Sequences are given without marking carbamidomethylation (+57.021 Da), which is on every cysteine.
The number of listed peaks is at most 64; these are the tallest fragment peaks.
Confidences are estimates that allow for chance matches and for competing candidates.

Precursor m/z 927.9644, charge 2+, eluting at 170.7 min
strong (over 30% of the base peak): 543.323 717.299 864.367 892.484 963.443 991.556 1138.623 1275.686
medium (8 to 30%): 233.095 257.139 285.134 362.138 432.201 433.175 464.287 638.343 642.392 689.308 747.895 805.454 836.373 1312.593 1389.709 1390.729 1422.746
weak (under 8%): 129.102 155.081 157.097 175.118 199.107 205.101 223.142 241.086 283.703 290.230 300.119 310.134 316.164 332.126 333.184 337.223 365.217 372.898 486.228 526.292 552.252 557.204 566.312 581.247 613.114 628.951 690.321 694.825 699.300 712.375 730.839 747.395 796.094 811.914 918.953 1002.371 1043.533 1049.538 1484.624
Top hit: TMEAFHFVSYVPITGR, probability 99%
Modified residues: none | Theoretical neutral mass: 1853.9134 Da | Share of listed intensity explained: 80% | Source protein: Ubiquitin carboxyl-terminal hydrolase BAP1 (BAP1, Q92560) | Location: 164-179 | Species: Homo sapiens | Neutral mass: 1853.914 Da | Stretches of unproven order: T1-M2, P12-I13, T14-G15
Peak annotations: 1138.623 y10; 991.556 y9; 543.323 y5; 892.484 y8; 1275.686 y11; 717.299 b6; 963.443 b8; 864.367 b7; 638.343 y11²⁺; 285.134 int(FH); 689.308 a6; 1312.593 b11; 805.454 y7; 362.138 b3; 433.175 b4; 836.373 a7; 642.392 y6; 1422.746 y12; 432.201 int(FHF); 233.095 b2; 257.139 int(FH-CO); 747.895 y13²⁺ isotope; 811.914 y14²⁺; 918.953 precursor-H2O²⁺; 747.395 y13²⁺; 526.292 y5-NH3; 205.101 a2; 333.184 y3; 175.118 y1; 316.164 y3-NH3; 332.126 int(MEA)

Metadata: Sample species: Homo sapiens. Recorded for this sample: strain: K562; treatment: none (nuclear proteome); extract: nuclear extract, FASP digest; method: label-free, SAX fractionation; fraction: SAX pH 6. The digestion used trypsin. The fragmentation method was HCD.